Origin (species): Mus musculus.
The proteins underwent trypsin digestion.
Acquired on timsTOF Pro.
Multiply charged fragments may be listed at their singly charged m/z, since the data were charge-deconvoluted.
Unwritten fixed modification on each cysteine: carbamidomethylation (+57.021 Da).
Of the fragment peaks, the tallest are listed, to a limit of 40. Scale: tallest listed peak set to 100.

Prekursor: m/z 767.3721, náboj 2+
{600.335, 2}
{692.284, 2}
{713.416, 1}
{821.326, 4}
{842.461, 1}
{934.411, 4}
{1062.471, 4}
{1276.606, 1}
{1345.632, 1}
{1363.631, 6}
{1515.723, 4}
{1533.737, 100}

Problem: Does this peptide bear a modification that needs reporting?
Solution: Yes. Modification(s): hydroxyisobutyrylation on K4.

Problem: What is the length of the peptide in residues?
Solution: 13 residues.

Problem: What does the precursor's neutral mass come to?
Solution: 1532.730 Da [(m/z − 1.00728) × 2].

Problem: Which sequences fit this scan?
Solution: VASK[hydroxyisobutyryl]QLEEEDGSR
Conf.: 90%
Not ruled out: none

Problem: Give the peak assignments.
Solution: precursor (1533.737), y(11) (1363.631), y(8) (934.411), y(7) (821.326), y(9) (1062.471), y(6) (692.284), b(5) (600.335), y(11)-H2O (1345.632), b(7) (842.461), b(6) (713.416), y(10) (1276.606)

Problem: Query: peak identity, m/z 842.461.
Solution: Ion b(7) is the peak at m/z 842.461: the first 7 residues (VASKQLE), charge 1+.

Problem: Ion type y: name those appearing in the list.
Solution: y6, y7, y8, y9, y10 and y11.

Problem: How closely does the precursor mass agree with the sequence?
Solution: The calculated m/z comes out at 767.3732, for an error of -1.4 ppm.

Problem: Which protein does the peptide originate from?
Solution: Coatomer subunit gamma-1 (Copg1, Q9QZE5), residues 235 to 247.